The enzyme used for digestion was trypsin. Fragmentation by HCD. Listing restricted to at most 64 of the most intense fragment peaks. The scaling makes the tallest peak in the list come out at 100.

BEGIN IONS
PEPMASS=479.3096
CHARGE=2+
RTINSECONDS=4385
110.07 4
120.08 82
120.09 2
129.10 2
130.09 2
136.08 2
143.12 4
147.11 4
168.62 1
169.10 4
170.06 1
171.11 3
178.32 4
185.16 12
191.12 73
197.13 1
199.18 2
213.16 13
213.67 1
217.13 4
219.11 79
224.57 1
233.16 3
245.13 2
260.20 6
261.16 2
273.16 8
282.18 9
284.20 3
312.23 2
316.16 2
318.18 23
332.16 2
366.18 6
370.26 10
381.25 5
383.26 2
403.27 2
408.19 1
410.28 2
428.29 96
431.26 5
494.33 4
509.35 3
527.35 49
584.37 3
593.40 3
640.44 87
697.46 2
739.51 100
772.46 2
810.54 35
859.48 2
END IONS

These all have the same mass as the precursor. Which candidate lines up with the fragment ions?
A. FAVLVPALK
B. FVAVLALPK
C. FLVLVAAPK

Choice A (FAVLVPALK). Counting the matched b and y ions gives 11 for A, 5 for B and 4 for C.

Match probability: 99%
Assignments:
mz,ion
120.08,imm(F)
129.10,y1-18
130.09,y1-17
143.12,int(AV-28)
147.11,y1
169.10,int(PA)
171.11,int(AV)
185.16,int(VL-28)
191.12,a2
197.13,int(VP)
213.16,int(VL)
219.11,b2
260.20,y2
282.18,int(PAL)
284.20,int(AVL)
312.23,int(VLV)
318.18,b3
370.26,y7^2
381.25,int(LVPA)
410.28,y4-18
428.29,y4
431.26,b4
527.35,y5
640.44,y6
739.51,y7
810.54,y8